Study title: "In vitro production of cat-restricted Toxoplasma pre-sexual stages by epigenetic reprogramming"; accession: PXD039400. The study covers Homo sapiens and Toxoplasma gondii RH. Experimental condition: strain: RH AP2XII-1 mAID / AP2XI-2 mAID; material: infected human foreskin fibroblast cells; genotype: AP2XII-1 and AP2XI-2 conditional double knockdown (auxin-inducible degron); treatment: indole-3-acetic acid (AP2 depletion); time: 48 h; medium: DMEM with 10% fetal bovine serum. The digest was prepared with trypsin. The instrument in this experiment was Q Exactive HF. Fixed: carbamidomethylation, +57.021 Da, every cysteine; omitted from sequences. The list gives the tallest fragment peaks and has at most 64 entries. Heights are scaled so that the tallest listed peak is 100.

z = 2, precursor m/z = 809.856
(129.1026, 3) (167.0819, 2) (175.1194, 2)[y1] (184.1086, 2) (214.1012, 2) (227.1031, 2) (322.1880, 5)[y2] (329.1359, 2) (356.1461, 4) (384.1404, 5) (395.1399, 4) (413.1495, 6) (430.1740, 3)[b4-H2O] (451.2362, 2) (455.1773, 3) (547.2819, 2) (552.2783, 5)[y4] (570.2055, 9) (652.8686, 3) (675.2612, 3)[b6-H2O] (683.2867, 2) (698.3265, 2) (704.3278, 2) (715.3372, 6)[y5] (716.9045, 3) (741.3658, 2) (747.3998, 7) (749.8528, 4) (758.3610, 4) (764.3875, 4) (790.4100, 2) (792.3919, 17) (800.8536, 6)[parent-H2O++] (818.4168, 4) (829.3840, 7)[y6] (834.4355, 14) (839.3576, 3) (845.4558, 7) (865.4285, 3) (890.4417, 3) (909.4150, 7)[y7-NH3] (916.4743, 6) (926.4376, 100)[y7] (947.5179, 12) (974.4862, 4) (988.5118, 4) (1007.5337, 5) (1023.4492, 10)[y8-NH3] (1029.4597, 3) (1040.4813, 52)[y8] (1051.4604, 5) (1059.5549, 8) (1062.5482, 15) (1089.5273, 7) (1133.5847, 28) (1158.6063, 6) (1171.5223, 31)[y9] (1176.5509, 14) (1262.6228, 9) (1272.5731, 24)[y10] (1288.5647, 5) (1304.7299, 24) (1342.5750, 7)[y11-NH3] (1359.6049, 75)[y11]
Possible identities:
1. QMSTMNPNYTEFR, very strong, 99%
PTMs: none
Molecular formula: C68H103N19O23S2
Explained intensity: 54%
Bond coverage: 10 of 12
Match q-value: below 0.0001
Observed mass: 1617.697 Da